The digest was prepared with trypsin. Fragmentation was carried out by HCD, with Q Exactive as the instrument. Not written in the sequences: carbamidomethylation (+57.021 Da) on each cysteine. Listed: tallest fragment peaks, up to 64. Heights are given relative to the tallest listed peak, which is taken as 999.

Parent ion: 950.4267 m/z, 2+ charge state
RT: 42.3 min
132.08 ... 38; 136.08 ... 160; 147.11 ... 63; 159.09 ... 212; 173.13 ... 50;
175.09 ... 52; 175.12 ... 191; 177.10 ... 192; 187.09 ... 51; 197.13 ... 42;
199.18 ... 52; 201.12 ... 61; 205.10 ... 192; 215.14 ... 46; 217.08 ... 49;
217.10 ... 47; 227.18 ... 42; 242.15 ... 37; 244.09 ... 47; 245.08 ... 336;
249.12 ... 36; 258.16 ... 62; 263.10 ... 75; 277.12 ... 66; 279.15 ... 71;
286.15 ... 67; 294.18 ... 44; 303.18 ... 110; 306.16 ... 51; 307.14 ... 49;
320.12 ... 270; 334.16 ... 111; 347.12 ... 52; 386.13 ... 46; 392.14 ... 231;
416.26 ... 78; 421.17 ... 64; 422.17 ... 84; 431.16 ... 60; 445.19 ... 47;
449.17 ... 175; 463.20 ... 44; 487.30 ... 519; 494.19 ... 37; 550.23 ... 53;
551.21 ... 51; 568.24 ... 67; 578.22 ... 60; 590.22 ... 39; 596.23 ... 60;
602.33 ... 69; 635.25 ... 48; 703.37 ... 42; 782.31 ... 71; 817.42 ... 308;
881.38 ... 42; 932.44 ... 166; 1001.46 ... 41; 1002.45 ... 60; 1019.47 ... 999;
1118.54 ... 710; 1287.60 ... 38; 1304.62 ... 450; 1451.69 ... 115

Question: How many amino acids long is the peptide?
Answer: Residue count: 16.

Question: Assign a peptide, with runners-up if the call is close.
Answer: GFDEFWVSDNTDALQR, probability 0.99

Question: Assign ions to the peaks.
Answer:
- y1, 175.12
- y2, 303.18
- y3, 416.26
- y4, 487.30
- y5, 602.33
- y6, 703.37
- y7, 817.42
- y8, 932.44
- y9, 1019.47
- y10, 1118.54
- y11, 1304.62
- y12, 1451.69
- b2, 205.10
- b3, 320.12
- b4, 449.17
- b5, 596.23
- b6, 782.31
- b7, 881.38
- y2-NH3, 286.15
- y9-H2O, 1001.46
- y9-NH3, 1002.45
- y11-NH3, 1287.60
- b2-H2O, 187.09
- b4-H2O, 431.16
- b5-H2O, 578.22
- a2, 177.10
- a4, 421.17
- a5, 568.24
- internal TD, 217.08
- internal LQ, 242.15
- internal DE, 245.08
- internal EF-CO, 249.12
- internal FD, 263.10
- internal EF, 277.12
- internal FW-CO, 306.16
- internal FW, 334.16
- internal FDE, 392.14
- internal EFW-H2O, 445.19
- internal EFW, 463.20
- immonium W, 159.09